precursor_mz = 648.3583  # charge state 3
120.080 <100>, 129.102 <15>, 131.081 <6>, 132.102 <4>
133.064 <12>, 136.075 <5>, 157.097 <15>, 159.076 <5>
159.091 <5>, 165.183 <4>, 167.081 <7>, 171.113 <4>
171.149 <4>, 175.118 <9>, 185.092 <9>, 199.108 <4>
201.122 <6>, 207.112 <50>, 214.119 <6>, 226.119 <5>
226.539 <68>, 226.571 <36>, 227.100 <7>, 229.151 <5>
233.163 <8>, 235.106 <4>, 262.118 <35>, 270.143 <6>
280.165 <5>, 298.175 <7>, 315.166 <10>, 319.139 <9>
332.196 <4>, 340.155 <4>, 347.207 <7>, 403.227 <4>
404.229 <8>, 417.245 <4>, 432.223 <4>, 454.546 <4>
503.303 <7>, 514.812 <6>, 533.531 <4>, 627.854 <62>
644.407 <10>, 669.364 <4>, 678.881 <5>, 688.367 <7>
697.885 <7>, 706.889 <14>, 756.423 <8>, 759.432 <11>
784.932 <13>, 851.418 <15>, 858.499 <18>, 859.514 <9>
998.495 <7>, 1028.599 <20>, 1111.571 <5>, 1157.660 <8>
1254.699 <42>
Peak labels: immonium F at 120.080, GV-CO internal at 129.102, GT-CO internal at 131.081, GV internal at 157.097, GT internal at 159.076, LG internal at 171.113, y1 at 175.118, TP internal at 199.108, GVG internal at 214.119, PE internal at 227.100, b3 at 262.118, GVGT internal at 315.166, y3 at 403.227, a5 at 404.229, b5 at 432.223, y9(2+) at 514.812, y11(2+) at 627.854, y5 at 644.407, y13-H2O(2+) at 697.885, y13(2+) at 706.889, y14(2+) at 756.423, y6 at 759.432, y15(2+) at 784.932, y7 at 858.499, y9 at 1028.599, y10 at 1157.660, y11 at 1254.699
Best candidate: GGFLGVGTPEGIVDKIVER [99%]
PTMs: none
Chemical formula: C87H143N23O27
Mass error: +0.4 ppm
Explained intensity: 57%
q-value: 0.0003
From protein: Acetate CoA-transferase subunit alpha (CBS1_00055, A0ABX5QPI7)
Residues: 22-40
Protein's organism: Fervidobacterium changbaicum
Observed mass: 1942.053 Da
Peptide ends: one end was not made by the enzyme

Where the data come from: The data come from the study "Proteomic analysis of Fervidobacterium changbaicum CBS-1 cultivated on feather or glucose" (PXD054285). This one is from Fervidobacterium changbaicum. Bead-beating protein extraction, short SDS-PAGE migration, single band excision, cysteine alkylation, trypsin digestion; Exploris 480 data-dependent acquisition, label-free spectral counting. Recorded for this sample: strain: CBS-1; genome: CP026721. Proteolytic enzyme: trypsin. Instrument: Orbitrap Exploris 480.